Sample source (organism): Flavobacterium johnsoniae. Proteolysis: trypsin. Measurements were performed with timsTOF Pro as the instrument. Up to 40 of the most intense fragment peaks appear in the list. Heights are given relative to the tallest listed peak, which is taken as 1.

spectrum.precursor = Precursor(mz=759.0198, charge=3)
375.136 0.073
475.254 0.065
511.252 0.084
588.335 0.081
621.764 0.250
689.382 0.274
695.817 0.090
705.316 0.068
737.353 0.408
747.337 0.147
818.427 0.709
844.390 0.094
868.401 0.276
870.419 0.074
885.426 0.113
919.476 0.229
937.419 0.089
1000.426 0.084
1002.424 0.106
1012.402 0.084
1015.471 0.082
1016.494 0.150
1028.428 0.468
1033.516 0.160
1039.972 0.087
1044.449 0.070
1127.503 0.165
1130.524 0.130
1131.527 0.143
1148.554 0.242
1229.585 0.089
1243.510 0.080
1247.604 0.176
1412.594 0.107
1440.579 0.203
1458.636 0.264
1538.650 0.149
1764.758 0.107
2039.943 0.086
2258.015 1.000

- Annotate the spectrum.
    818.427 y(7)
  1028.428 b(9)
  737.353 b(7)
  868.401 b(8)
  689.382 y(6)
  621.764 b(11)²⁺
  1148.554 y(10)
  919.476 y(8)
  1440.579 b(13)-NH3
  1247.604 y(11)
  1127.503 b(10)
  1033.516 y(9)
  1016.494 y(9)-NH3
  1131.527 y(10)-NH3
  1130.524 y(10)-H2O
  695.817 y(12)-NH3²⁺
  1229.585 y(11)-H2O
  588.335 y(5)
  375.136 internal C[+57.0215]VD
  475.254 y(4)

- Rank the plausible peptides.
  SLEQHAAMC[+57.0215]VDNTETLQEAK
Posterior probability: 0.99

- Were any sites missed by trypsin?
  Count: 0.

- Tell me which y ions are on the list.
  y4, y5, y6, y7, y8, y9, y10 and y11.